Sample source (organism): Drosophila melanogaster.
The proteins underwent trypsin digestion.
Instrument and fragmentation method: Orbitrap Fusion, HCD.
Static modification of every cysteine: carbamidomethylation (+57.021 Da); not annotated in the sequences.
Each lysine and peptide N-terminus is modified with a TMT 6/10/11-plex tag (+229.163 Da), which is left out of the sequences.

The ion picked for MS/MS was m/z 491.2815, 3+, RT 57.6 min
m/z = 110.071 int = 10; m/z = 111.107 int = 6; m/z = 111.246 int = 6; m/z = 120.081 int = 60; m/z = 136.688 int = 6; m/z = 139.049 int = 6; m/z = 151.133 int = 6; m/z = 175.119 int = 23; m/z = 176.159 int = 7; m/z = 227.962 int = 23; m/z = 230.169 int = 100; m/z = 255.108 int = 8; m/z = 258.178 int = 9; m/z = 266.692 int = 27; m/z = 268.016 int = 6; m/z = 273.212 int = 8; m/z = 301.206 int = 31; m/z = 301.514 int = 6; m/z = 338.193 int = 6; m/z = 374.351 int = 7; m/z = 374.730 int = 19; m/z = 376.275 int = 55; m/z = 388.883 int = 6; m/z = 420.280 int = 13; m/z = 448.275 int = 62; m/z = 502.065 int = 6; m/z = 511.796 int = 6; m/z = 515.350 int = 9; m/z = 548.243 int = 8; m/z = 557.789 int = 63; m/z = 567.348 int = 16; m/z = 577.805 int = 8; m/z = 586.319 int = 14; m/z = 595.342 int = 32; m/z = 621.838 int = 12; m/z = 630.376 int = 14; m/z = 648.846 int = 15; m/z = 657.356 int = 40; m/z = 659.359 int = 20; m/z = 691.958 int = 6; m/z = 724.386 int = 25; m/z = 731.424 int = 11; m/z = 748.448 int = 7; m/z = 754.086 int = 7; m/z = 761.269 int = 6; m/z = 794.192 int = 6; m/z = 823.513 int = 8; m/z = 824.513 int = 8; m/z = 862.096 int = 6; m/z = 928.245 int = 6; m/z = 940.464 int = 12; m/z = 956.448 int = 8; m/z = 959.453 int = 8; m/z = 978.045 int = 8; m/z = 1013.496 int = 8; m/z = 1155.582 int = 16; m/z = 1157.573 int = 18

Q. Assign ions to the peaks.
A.
376.275: y1 +K
266.692: y2^2 +R
748.448: y4 +TD
374.730: y4^2
586.319: y7^2 +FFE
301.206: b1 +A
448.275: b2 +F
595.342: b3 +F
724.386: b4 +E
940.464: b6 +TD
515.350: y2-17
258.178: y2-17^2
630.376: y3-17
731.424: y4-17
577.805: y7-17^2
273.212: a1
420.280: a2
567.348: a3
120.081: F immonium
230.169: intact tag

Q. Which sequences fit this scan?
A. AFFETDRK
How sure: 99%

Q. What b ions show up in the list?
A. b1, b2, b3, b4 and b6.

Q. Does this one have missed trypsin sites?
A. The chain stayed uncut after R7, which makes 1.